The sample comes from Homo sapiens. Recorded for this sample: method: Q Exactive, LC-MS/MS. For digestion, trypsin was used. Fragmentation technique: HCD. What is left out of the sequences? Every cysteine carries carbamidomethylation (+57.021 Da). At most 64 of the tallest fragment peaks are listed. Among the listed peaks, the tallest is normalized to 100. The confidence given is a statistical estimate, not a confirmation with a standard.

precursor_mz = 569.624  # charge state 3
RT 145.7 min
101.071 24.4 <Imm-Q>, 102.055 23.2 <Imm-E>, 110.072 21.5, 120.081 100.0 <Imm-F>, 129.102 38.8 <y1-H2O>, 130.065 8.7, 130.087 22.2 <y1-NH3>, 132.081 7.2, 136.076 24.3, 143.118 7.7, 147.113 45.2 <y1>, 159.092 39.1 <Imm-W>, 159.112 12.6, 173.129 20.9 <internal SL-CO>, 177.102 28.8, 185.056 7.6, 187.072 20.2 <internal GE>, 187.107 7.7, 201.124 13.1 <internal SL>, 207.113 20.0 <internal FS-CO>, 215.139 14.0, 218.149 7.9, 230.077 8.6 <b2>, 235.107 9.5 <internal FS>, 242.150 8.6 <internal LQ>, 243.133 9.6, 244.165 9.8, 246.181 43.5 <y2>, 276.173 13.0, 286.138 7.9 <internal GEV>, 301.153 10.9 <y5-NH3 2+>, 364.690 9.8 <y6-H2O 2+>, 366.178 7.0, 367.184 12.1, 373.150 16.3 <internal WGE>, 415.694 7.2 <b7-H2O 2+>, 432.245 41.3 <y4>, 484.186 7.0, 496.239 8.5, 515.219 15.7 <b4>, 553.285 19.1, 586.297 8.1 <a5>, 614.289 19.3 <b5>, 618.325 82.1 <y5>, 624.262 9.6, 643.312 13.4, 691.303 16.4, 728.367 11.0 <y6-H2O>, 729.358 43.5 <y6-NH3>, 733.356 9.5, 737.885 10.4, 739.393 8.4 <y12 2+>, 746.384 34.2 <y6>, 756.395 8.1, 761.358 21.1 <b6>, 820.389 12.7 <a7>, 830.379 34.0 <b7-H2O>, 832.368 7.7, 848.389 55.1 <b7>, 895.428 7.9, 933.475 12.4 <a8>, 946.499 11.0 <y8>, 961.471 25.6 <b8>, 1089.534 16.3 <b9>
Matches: {"DNERVFSLQWGEVK": 0.99}
Mods: none | Theoretical neutral mass: 1705.8424 Da | Share of listed intensity explained: 75% | Bonds covered: 10 of 13 | From protein: Complement factor I (CFI, P05156) | Residues: 477-490 | Protein's organism: Homo sapiens | Neutral mass: 1705.850 Da | Order not shown by the fragments: D1-N2, E3-R4, G11-E12